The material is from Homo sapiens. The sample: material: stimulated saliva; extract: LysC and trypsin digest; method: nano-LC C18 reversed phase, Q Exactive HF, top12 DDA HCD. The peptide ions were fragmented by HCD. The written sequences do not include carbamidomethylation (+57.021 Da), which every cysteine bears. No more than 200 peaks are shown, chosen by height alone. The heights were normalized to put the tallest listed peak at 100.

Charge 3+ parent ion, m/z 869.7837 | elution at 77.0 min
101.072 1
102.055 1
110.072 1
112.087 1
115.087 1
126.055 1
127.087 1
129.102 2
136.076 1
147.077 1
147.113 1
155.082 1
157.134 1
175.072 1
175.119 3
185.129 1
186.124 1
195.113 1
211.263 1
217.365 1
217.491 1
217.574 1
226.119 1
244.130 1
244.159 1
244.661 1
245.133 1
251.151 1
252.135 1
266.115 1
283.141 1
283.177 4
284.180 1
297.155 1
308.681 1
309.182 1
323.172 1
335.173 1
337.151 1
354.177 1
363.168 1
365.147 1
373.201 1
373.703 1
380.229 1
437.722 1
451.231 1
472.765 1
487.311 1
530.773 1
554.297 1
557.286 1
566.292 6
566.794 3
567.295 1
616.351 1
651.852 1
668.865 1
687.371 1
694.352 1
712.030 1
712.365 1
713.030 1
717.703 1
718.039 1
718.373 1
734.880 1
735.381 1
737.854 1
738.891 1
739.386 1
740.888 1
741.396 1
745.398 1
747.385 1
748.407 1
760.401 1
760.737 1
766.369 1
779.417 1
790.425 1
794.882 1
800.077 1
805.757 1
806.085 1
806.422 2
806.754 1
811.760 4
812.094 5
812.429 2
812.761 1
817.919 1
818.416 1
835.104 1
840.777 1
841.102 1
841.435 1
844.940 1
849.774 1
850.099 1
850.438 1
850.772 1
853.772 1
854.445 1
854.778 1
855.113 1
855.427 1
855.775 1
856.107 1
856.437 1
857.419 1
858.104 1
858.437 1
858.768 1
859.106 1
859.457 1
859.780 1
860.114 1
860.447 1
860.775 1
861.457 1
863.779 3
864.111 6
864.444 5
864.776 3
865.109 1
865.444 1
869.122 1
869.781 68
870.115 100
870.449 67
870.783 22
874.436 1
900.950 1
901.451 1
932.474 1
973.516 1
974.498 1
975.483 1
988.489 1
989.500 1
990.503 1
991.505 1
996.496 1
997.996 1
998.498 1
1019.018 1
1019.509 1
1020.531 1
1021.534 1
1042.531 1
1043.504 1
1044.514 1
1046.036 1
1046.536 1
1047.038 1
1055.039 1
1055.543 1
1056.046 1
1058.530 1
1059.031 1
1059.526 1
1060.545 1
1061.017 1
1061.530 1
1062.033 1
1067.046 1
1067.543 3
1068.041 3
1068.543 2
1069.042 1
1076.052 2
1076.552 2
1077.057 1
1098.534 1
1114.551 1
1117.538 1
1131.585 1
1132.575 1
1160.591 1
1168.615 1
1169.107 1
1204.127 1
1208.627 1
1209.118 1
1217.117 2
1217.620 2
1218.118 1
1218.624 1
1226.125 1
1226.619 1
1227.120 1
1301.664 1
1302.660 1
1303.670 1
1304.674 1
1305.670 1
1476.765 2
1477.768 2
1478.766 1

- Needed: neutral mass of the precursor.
  2606.329 Da, where the mass equals 3 times (m/z − 1.00728).

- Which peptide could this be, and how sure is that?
  SSPGKPPRLVGGPMDASVEEEGVRR
Conf.: firm, 99%
Next best: none in contention

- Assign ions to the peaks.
  175.119  y1
487.311  y4
244.159  y4²⁺
616.351  y5
308.681  y5²⁺
745.398  y6
373.201  y6²⁺
874.436  y7
437.722  y7²⁺
973.516  y8
1060.545  y9
530.773  y9²⁺
1131.585  y10
566.292  y10²⁺
737.854  y13²⁺
766.369  y14²⁺
794.882  y15²⁺
900.950  y17²⁺
1076.052  y20²⁺
1168.615  y22²⁺
811.760  y23³⁺
840.777  y24³⁺
175.072  b2
554.297  b6
1476.765  b15
738.891  b15²⁺
817.919  b17²⁺
996.496  b20²⁺
1061.017  b21²⁺
1217.117  b24²⁺
857.419  y7-NH3
1042.531  y9-H2O
1043.504  y9-NH3
1114.551  y10-NH3
557.286  y10-H2O²⁺
1019.018  y19-NH3²⁺
1067.046  y20-H2O²⁺
1067.543  y20-NH3²⁺
1208.627  y23-NH3²⁺
790.425  b8-NH3
147.077  a2
244.130  a3
863.779  prec-H2O³⁺
864.111  prec-NH3³⁺
869.781  prec³⁺
127.087  internal-PG-CO
155.082  internal-PG
186.124  internal-GK
195.113  internal-PP
283.177  internal-PGK
380.229  internal-PGKP
102.055  immonium E
112.087  immonium R-NH3
244.661  y4²⁺+i
245.133  a3+i
284.180  internal-PGK+i
309.182  y5²⁺+i
373.703  y6²⁺+i
566.794  y10²⁺+i
567.295  y10²⁺+2i
739.386  b15²⁺+i
812.094  y23³⁺+i
812.429  y23³⁺+2i
812.761  y23³⁺+3i
818.416  b17²⁺+i
864.444  prec-NH3³⁺+i
864.776  prec-NH3³⁺+2i
865.109  prec-NH3³⁺+3i
870.115  prec³⁺+i
870.449  prec³⁺+2i
870.783  prec³⁺+3i
901.451  y17²⁺+i
1044.514  y9-NH3+i
1068.041  y20-NH3²⁺+i
1068.543  y20-NH3²⁺+2i
1069.042  y20-NH3²⁺+3i
1076.552  y20²⁺+i
1077.057  y20²⁺+2i
1169.107  y22²⁺+i
1217.620  b24²⁺+i
1218.118  b24²⁺+2i
1218.624  b24²⁺+3i
1477.768  b15+i
1478.766  b15+2i